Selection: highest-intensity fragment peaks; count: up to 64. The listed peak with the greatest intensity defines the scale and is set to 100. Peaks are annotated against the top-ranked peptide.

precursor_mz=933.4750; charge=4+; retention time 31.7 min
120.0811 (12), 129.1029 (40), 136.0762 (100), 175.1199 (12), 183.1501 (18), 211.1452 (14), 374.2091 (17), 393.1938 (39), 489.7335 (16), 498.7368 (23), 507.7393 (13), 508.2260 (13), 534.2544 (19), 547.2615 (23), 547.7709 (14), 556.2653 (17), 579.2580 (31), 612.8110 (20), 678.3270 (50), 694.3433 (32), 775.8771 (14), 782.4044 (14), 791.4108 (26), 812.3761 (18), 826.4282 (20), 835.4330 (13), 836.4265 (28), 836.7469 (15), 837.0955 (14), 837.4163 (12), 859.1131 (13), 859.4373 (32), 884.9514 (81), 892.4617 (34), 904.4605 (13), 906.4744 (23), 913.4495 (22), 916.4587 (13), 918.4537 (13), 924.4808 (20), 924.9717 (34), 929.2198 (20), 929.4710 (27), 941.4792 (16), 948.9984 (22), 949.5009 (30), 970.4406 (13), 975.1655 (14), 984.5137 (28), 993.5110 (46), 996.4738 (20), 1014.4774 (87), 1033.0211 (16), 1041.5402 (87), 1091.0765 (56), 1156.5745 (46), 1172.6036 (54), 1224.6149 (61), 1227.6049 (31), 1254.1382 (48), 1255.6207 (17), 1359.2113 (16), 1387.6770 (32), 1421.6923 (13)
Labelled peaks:
m/z 175.1199: y1
m/z 393.1938: y3
m/z 508.2260: y4
m/z 579.2580: y5
m/z 678.3270: y6
m/z 791.4108: y7
m/z 892.4617: y8
m/z 993.5110: y9
m/z 1156.5745: y10
m/z 1227.6049: y11
m/z 1421.6923: y13
m/z 836.4265: y15^2
m/z 884.9514: y16^2
m/z 948.9984: y17^2
m/z 984.5137: y18^2
m/z 1041.5402: y19^2
m/z 1091.0765: y20^2
m/z 1172.6036: y21^2
m/z 1254.1382: y22^2
m/z 1359.2113: y24^2
m/z 906.4744: y24^3
m/z 812.3761: b6
m/z 1014.4774: b8
m/z 507.7393: b8^2
m/z 556.2653: b9^2
m/z 1224.6149: b10
m/z 612.8110: b10^2
m/z 1387.6770: b11
m/z 694.3433: b11^2
m/z 775.8771: b12^2
m/z 835.4330: b21^3
m/z 859.1131: b22^3
m/z 1033.0211: y19-17^2
m/z 996.4738: b8-18
m/z 498.7368: b8-18^2
m/z 547.2615: b9-18^2
m/z 929.2198: precursor-17^4
m/z 183.1501: int PI-28
m/z 211.1452: int PI
m/z 374.2091: int PIY
m/z 120.0811: F immonium
m/z 136.0762: Y immonium
m/z 929.4710: precursor-17^4 iso1
m/z 949.5009: y17^2 iso1
Proposed peptides:
1. MDRFYVTTPIYYVNAKPHLGHAYTTIVADSMR (prob. 0.99)
PTMs: none; Backbone bonds with an ion: 22 of 31; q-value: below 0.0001

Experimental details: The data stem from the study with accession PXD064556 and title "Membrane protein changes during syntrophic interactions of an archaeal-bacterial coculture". The study covers Nitratidesulfovibrio vulgaris str. Hildenborough and Methanococcus maripaludis S2. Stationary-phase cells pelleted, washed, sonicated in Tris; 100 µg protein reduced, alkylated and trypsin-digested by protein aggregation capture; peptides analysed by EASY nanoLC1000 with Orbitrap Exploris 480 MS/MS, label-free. The sample: material: whole cells; medium: CCMA medium, anaerobic, 37 °C; time: stationary phase. Proteolytic enzyme: trypsin. For these measurements the instrument was Orbitrap Exploris 480 and fragmentation was done by HCD.